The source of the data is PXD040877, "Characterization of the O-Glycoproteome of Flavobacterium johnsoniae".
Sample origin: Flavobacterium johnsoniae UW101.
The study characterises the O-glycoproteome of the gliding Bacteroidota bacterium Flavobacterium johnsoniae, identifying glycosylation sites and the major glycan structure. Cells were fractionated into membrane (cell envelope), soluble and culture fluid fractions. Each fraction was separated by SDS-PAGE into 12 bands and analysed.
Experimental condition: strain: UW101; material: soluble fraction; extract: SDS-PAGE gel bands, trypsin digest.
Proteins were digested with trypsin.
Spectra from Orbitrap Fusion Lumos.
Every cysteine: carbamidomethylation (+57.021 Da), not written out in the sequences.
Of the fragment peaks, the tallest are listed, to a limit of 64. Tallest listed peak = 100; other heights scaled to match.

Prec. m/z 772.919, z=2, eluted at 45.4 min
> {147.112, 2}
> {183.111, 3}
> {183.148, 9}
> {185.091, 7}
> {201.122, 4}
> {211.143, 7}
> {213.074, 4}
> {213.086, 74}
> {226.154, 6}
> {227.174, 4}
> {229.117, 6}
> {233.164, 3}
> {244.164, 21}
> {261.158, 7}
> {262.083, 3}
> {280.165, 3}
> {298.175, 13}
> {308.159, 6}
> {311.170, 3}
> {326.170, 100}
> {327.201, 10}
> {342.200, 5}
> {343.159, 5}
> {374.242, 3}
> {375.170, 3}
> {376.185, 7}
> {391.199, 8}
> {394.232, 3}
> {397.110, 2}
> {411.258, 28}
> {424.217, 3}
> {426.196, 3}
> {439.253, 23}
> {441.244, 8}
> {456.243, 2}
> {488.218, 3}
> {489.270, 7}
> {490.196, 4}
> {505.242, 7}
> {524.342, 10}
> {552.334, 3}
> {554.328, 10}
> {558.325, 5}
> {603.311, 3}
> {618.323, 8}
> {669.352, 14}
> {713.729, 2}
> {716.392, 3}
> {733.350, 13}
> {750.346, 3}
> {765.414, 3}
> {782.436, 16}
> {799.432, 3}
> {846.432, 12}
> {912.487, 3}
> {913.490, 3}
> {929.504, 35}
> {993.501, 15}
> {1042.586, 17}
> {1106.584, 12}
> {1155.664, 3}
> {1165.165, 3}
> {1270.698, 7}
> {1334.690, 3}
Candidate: LPDILFLDLNM(+15.99)PK
Certainty: 99%
Next best: none
Molecular formula: C72H117N15O20S | Monoisotopic mass: 1543.8320 Da | Explained intensity: 92% | Backbone bonds with an ion: 11 of 12 | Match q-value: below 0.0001 | Protein match: Response regulator receiver protein (Fjoh_2317, A5FHH6) | Order taken from the database: L1-P2
Labelled peaks: 147.112 = y1+ +K, 244.164 = y2+ +P, 391.199 = y3+ +M(+15.99), 505.242 = y4+ +N, 618.323 = y5+ +L, 733.350 = y6+ +D, 846.432 = y7+ +L, 993.501 = y8+ +F, 1106.584 = y9+ +L, 1334.690 = y11+ +DI, 211.143 = b2+ +LP, 326.170 = b3+ +D, 439.253 = b4+ +I, 552.334 = b5+ +L, 226.154 = y2-H2O+, 327.201 = y3-CH4SO+, 441.244 = y4-CH4SO+, 488.218 = y4-NH3+, 554.328 = y5-CH4SO+, 669.352 = y6-CH4SO+, 782.436 = y7-CH4SO+, 929.504 = y8-CH4SO+, 1042.586 = y9-CH4SO+, 1155.664 = y10-CH4SO+, 1270.698 = y11-CH4SO+, 308.159 = b3-H2O+, 183.148 = a2+, 298.175 = a3+, 411.258 = a4+, 524.342 = a5+, 185.091 = int(PD-CO), 201.122 = int(DI-CO), 213.086 = int(PD), 227.174 = int(IL), 229.117 = int(DI), 233.164 = int(LF-CO), 261.158 = int(LF), 262.083 = int(NM(+15.99)), 342.200 = int(DIL), 343.159 = int(DLN), 374.242 = int(ILF), 375.170 = int(LNM(+15.99)), 376.185 = int(FLD), 456.243 = int(LDLN), 489.270 = int(DILF), 490.196 = int(DLNM(+15.99))